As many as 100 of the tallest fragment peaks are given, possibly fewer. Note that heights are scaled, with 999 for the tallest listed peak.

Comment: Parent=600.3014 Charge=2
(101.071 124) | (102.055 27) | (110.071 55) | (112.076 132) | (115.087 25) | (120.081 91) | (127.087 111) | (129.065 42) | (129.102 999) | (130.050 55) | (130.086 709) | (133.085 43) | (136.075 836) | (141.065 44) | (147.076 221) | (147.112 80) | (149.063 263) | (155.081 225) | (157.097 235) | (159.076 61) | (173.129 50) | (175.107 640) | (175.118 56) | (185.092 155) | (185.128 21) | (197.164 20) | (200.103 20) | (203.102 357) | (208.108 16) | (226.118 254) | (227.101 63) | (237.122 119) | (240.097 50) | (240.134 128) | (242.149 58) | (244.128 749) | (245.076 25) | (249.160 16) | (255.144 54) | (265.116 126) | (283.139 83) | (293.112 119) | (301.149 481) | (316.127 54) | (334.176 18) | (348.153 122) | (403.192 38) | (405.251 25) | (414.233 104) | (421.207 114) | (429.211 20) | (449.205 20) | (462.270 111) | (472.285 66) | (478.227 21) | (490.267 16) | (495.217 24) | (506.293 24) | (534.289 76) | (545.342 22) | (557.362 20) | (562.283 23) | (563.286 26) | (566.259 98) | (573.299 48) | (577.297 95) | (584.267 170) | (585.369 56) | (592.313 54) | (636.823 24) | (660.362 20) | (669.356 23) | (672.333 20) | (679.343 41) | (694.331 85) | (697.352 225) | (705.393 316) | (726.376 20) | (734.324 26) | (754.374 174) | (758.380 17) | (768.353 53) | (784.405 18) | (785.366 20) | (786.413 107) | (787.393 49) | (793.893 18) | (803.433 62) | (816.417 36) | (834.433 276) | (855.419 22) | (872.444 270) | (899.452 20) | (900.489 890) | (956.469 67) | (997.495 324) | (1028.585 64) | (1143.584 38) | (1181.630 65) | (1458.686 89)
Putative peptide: TTYEKYLGPQ
Chance of being right: 0.99
Modified residues: none; Error: +1.0 ppm; Bonds covered: 8 of 9; Precursor neutral mass: 1198.588 Da
Fragment matches: imm Q at 101.071; imm E at 102.055; y(1)-H2O at 129.065; y(1)-NH3 at 130.050; imm Y at 136.075; y(1) at 147.076; a(2) at 175.107; b(2)-H2O at 185.092; b(2) at 203.102; y(2)-H2O at 226.118; y(2)-NH3 at 227.101; y(2) at 244.128; y(3)-H2O at 283.139; y(3) at 301.149; YLG internal at 334.176; b(3)-H2O at 348.153; KYL internal at 405.251; y(4) at 414.233; YEK internal at 421.207; KYLG internal at 462.270; EKYL internal at 534.289; y(5) at 577.297; YEKY internal at 584.267; y(6) at 705.393; b(6)-H2O at 768.353; y(7)-H2O at 816.417; y(7) at 834.433; b(7) at 899.452; b(8) at 956.469; y(8) at 997.495

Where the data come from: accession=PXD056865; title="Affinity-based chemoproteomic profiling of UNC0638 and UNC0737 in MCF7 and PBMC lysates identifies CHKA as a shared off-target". Organism of origin: Homo sapiens. Proteins were proteolysed with trypsin. MS instrument: Q Exactive. Peaks come from MaxQuant's processed lists, in which most multiply charged fragments are given as 1+.